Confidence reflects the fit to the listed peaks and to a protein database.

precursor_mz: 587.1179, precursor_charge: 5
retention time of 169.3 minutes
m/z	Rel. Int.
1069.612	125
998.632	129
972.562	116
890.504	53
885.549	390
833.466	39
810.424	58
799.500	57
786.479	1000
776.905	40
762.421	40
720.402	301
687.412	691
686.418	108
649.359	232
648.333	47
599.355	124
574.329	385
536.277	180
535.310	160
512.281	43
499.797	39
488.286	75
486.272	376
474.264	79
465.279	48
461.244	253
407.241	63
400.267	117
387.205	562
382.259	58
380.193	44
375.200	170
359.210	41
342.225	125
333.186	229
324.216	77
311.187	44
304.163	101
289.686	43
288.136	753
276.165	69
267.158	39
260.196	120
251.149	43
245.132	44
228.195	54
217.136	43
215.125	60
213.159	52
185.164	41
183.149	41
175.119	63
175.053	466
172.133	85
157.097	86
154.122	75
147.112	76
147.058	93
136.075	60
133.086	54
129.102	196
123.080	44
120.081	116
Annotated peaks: 720.402 (b6), 649.359 (b5), 129.102 (a1), 536.277 (b4), 535.310 (y9++), 1069.612 (y9), 260.196 (y2), 972.562 (y8), 157.097 (b1), 147.112 (y1), 407.241 (b3), 136.075 (immonium Y), 890.504 (b8), 648.333 (y16+++), 380.193 (int(LHE)), 512.281 (y4), 762.421 (y6), 776.905 (y13++)
Top hit: [Carbamyl]-ILHEIALGVNYLHNMTPPLLHHDLK (99%)
Mods: carbamylation on the N-terminus | Monoisotopic mass: 2930.5589 Da | Mass error: -2.0 ppm | Matched intensity: 21% | Bond coverage: 14 of 24 | Measured neutral mass: 2930.553 Da | Residues whose order the peaks leave open: L2-H3, L7-G8, N10-L12, H13-T16, P18-L19, L20-H21, H22-D23

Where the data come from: The sample is from Homo sapiens. Method-development study that tests isoelectric focusing of peptides on immobilized pH gradient (IPG) strips as a first fractionation dimension for deep shotgun proteomics of HEK293 cells. Different strip types, strip cutting schemes (e.g. 6 versus 24 pieces), peptide loads (25 µg, 250 µg, 1 mg) and elution steps were compared, with unfractionated digests as reference. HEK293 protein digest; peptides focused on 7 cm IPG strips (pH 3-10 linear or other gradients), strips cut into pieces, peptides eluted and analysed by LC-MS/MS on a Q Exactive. Sample conditions: run type: fraction series; strain: HEK293; material: cells; dose: 1 mg peptide; fraction: 04. The proteins were cleaved with trypsin. Fragmentation was done with HCD.